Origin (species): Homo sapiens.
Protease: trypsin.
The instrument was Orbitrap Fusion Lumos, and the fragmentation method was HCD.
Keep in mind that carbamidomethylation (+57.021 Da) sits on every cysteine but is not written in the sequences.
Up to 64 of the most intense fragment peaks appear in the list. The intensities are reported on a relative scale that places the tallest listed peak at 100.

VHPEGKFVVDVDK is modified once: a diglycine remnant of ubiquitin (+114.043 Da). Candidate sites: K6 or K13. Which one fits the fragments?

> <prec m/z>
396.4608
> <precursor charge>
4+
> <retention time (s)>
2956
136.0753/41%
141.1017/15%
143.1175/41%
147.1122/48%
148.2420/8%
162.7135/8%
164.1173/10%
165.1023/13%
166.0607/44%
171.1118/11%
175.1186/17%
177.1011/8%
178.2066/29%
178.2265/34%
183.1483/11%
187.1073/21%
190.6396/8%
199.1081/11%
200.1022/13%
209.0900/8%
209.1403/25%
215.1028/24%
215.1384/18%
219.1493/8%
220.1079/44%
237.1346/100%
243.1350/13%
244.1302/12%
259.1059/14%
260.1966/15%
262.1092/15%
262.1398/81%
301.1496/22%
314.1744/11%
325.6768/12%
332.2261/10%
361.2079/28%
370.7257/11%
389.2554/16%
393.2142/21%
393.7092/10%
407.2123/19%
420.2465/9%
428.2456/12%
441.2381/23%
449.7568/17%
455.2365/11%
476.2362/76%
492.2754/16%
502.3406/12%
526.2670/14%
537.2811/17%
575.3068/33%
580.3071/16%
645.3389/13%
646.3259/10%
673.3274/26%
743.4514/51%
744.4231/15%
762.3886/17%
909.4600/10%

Checked against y1 at 147.1122, y2 at 262.1398 and y4 at 476.2362: K6 fits, no fit for K13. It sits on K6: VHPEGK[GG]FVVDVDK.

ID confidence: 99%
Fragment annotation: 147.1122 y1; 209.1403 a2; 237.1346 b2; 244.1302 y2-H2O; 262.1398 y2; 361.2079 y3; 441.2381 b11+++; 455.2365 b7++; 476.2362 y4; 575.3068 y5; 673.3274 int PEGK[GG]F; 762.3886 b6; 909.4600 b7